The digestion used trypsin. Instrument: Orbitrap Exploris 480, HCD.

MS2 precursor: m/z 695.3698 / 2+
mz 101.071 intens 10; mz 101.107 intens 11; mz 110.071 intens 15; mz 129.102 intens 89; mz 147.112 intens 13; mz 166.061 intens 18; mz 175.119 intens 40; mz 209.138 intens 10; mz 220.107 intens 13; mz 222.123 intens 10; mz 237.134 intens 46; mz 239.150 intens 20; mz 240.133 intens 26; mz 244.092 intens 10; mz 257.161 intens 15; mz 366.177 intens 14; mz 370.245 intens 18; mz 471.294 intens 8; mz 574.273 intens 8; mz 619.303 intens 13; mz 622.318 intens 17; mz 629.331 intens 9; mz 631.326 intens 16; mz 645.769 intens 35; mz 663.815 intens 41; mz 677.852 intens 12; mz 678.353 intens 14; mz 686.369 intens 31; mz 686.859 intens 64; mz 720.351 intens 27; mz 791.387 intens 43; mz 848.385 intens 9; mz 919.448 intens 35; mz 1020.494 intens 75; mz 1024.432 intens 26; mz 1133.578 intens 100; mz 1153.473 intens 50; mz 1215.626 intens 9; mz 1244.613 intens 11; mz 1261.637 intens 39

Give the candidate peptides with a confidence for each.
KQLTQATSEIDR (secure)

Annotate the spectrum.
{"1133.58": "y10", "1020.49": "y9", "686.86": "precursor-NH3(2+)", "791.39": "y7", "175.12": "y1", "1261.64": "y11", "919.45": "y8", "686.37": "precursor-H2O(2+)", "720.35": "y6", "240.13": "b2-NH3", "239.15": "b2-H2O", "370.25": "b3", "622.32": "y11-H2O(2+)", "631.33": "y11(2+)", "257.16": "b2", "619.30": "y5", "1244.61": "y11-NH3", "101.11": "a1", "101.07": "imm Q", "1215.63": "b11", "471.29": "b4"}

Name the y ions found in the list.
y1, y5, y6, y7, y8, y9, y10 and y11.

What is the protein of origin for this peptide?
Transporter (DWX27_05755, A0AAQ0RT52, Bacteroides intestinalis), residues 116 to 127; number of other genes with the same peptide: 3.